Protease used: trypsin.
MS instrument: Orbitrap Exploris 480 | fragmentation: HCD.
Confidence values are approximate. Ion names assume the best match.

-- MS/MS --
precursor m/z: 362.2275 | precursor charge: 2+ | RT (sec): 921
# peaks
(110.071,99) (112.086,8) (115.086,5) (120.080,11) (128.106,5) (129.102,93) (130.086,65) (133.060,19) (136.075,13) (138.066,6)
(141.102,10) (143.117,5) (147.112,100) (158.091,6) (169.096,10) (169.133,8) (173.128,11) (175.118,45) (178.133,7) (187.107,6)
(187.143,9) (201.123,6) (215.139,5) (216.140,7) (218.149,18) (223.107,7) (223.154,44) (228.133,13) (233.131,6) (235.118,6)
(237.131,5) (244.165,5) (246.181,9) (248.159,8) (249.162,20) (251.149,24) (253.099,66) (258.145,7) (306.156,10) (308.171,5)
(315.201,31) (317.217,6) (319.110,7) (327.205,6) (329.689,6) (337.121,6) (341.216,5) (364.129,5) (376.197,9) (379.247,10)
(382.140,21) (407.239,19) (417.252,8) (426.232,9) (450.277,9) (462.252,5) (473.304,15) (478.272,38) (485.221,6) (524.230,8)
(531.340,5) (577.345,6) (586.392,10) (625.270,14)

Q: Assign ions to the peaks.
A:
| m/z | ion |
|---|---|
| 147.112 | y1 |
| 246.181 | y2 |
| 317.217 | y3 |
| 473.304 | y5 |
| 586.392 | y6 |
| 251.149 | b2 |
| 308.171 | b3 |
| 407.239 | b4 |
| 478.272 | b5 |
| 577.345 | b6 |
| 129.102 | y1-H2O |
| 130.086 | y1-NH3 |
| 223.154 | a2 |
| 379.247 | a4 |
| 450.277 | a5 |
| 228.133 | internal-GVA |
| 341.216 | internal-IGVA |
| 110.071 | Imm-H |

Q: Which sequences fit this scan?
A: HIGVAVK (0.98)

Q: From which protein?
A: Nuclear factor 1 C-type (NFIC, P08651), residues 168 to 174.

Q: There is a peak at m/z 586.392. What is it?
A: The peak at m/z 586.392 comes from y6, that is, the last 6 residues (IGVAVK), charge 1+.